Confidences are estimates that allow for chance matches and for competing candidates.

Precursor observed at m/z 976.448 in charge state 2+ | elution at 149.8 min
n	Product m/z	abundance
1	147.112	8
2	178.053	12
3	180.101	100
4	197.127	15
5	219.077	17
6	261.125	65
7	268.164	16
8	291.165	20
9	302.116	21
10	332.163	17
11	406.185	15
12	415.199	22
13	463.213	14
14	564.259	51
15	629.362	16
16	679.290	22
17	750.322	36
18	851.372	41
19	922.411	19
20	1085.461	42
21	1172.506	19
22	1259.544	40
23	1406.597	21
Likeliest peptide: LM[Oxidation]ATLFSSYATADTGDSGK [99%]
Modified residues: oxidation on M2; Monoisotopic mass: 1950.8881 Da; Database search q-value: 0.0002; Source protein: Myosin-6 (MYH6, P13533); Location: 617-635; Measured neutral mass: 1950.881 Da; Stretches of unproven order: L1-M2, T4-L5, G15-D16, S17-G18
Fragment assignments: 147.112 = y1 +K | 291.165 = y3 +SG | 463.213 = y5 +GD | 564.259 = y6 +T | 679.290 = y7 +D | 750.322 = y8 +A | 851.372 = y9 +T | 922.411 = y10 +A | 1085.461 = y11 +Y | 1172.506 = y12 +S | 1259.544 = y13 +S | 1406.597 = y14 +F | 261.125 = b2 +LM[Oxidation] | 332.163 = b3 +A | 197.127 = b2-CH4SO | 268.164 = b3-CH4SO | 415.199 = b4-H2O | 629.362 = b6-CH4SO | 219.077 = int. M[Oxidation]A

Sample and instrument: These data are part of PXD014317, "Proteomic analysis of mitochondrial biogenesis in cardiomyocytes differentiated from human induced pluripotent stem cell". Species listed for the study: Homo sapiens and Mus musculus. Conditions of this sample: material: iPSC-derived cardiomyocytes; time: day 12 of differentiation; extract: mitochondria-enriched protein extract. Digestion enzyme: trypsin. Data acquired on Q Exactive.